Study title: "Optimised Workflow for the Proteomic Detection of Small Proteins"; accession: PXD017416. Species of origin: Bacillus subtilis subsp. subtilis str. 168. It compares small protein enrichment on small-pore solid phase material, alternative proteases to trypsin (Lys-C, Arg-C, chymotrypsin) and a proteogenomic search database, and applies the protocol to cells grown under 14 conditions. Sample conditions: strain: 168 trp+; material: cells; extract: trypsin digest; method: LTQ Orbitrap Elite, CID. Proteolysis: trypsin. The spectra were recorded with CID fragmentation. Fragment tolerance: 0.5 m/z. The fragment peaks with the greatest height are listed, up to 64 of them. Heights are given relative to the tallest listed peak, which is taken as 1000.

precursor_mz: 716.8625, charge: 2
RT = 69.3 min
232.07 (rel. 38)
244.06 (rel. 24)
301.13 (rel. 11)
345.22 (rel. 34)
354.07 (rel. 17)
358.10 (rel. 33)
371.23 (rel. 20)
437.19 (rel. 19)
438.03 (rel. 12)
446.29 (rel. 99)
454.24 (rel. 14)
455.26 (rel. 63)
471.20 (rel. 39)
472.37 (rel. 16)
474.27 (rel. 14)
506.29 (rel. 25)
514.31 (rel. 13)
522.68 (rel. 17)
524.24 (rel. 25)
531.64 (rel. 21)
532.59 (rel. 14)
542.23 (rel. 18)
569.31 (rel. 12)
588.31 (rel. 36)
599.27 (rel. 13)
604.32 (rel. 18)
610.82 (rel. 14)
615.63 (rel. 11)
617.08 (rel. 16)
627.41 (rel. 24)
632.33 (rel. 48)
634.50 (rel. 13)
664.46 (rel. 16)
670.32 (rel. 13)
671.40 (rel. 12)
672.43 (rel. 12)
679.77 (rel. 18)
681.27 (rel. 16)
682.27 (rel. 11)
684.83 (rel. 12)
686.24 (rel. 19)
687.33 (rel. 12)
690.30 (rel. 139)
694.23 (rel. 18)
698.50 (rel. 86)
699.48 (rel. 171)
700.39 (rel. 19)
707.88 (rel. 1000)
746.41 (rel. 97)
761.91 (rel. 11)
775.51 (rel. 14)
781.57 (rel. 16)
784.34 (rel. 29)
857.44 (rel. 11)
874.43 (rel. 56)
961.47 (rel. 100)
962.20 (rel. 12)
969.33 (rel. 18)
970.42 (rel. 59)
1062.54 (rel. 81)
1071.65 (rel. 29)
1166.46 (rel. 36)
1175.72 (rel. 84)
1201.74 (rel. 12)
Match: QEITSQNWTLGR
Assignment confidence: 99%
Monoisotopic mass: 1431.7106 Da
Matched intensity: 61%
Backbone bonds with an ion: 9 of 11
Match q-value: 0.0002
Protein match: Uncharacterized protein YrdA (yrdA, O07079)
Position in protein: 33-44
Organism: Bacillus subtilis
Order taken from the database: Q1-E2, G11-R12
Ion assignments: 232.07 (y2+); 345.22 (y3+); 446.29 (y4+); 632.33 (y5+); 746.41 (y6+); 874.43 (y7+); 961.47 (y8+); 1062.54 (y9+); 531.64 (y9++); 1175.72 (y10+); 588.31 (y10++); 455.26 (b4-NH3+); 784.34 (b7-NH3+); 970.42 (b8-NH3+); 707.88 (prec-H2O++)